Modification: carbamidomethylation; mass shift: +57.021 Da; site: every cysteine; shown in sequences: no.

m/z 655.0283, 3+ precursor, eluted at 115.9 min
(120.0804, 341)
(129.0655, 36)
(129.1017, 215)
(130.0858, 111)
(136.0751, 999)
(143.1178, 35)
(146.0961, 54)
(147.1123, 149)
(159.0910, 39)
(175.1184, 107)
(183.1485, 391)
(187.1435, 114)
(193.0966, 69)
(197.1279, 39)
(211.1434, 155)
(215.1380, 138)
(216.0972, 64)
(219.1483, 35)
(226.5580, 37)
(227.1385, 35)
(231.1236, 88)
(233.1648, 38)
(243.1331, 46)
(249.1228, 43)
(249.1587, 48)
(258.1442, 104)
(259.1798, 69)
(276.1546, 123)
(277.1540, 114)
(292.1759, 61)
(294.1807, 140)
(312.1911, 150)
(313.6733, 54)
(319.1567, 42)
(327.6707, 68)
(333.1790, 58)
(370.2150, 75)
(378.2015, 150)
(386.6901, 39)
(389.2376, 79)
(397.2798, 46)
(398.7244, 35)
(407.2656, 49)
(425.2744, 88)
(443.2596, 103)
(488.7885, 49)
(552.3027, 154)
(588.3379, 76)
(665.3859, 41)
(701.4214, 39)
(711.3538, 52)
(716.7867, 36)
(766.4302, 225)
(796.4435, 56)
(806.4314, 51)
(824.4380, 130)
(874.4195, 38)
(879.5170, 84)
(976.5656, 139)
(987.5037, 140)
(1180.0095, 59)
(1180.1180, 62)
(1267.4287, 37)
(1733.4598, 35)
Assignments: 120.0804: imm(F), 129.1017: y1-H2O, 130.0858: y1-NH3, 136.0751: imm(Y), 147.1123: y1, 183.1485: int. PI-CO, 187.1435: int. IT-CO, 197.1279: int. IT-H2O, 211.1434: int. PI, 215.1380: int. IT, 216.0972: int. SQ, 243.1331: int. LE, 249.1587: int. LY-CO, 258.1442: y2-H2O, 276.1546: y2, 277.1540: int. LY, 292.1759: b2, 294.1807: int. PIT-H2O, 312.1911: int. PIT, 319.1567: b5-NH3^2+, 327.6707: b5^2+, 378.2015: int. TLY, 389.2376: y3, 425.2744: int. PITL, 488.7885: y8^2+, 552.3027: y4, 588.3379: int. PITLY, 665.3859: y5, 701.4214: int. PITLYL, 766.4302: y6, 796.4435: a7, 806.4314: b7-H2O, 824.4380: b7, 879.5170: y7, 976.5656: y8, 987.5037: b8
Putative peptide: [+26.0157]-KHSQFIGYPITLYLEK [30%]; or [+26.0157]-KHSQFLGYPITLYLEK [30%]
Observed mass: 1962.063 Da

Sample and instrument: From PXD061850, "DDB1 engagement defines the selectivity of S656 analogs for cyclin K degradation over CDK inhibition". In terms of species, the sample is from Homo sapiens. Conditions of this sample: strain: OCI-AML5; material: cells. Proteins were proteolysed with trypsin. Fragmentation: HCD; instrument: Q Exactive HF.